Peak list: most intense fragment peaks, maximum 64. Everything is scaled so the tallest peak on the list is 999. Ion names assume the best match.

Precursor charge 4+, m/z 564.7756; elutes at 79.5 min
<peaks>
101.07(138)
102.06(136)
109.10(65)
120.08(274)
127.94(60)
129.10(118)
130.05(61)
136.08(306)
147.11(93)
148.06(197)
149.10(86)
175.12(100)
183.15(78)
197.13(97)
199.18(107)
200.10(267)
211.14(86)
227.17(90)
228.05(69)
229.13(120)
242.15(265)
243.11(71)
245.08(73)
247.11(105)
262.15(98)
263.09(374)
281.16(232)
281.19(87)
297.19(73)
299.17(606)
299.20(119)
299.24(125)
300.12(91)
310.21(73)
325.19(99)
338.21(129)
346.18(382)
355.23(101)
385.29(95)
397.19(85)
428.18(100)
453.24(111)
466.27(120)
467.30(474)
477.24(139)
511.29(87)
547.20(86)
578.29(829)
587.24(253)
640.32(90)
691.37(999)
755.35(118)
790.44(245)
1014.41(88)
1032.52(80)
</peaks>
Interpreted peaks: {"y1": 175.12, "y4": 477.24, "y5": 578.29, "y6": 691.37, "y7": 790.44, "b2": 200.10, "b7": 587.24, "b11": 1014.41, "a3": 229.13, "int. QGG": 243.11, "int. PSD": 300.12, "int. PLN": 325.19, "int. QPLN": 453.24, "imm(Q)": 101.07}
Sequence: AQGGSDAPSDQPLNQVITNSTR
Probability: 90%
Modified residues: none | Molecular formula: C91H150N30O37 | Calculated monoisotopic mass: 2255.0778 Da | Precursor error: -2.0 ppm | Matched intensity: 37% | Bonds covered: 8 of 21 | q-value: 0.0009 | Protein: Type II secretion system protein M (epsM, P41851) | Protein positions: 76-97 | Taxon: Vibrio cholerae

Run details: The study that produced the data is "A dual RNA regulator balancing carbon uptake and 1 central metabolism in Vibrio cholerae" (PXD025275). The sample derives from Vibrio cholerae O1 biovar El Tor str. N16961. Conditions of this sample: material: cell lysate immunoprecipitate; genotype: wild type with empty vector control; treatment: anti-FLAG pull-down; medium: LB; time: mid-log phase. Enzymatic digestion was performed using trypsin. Spectra from Q Exactive Plus, fragmentation method HCD.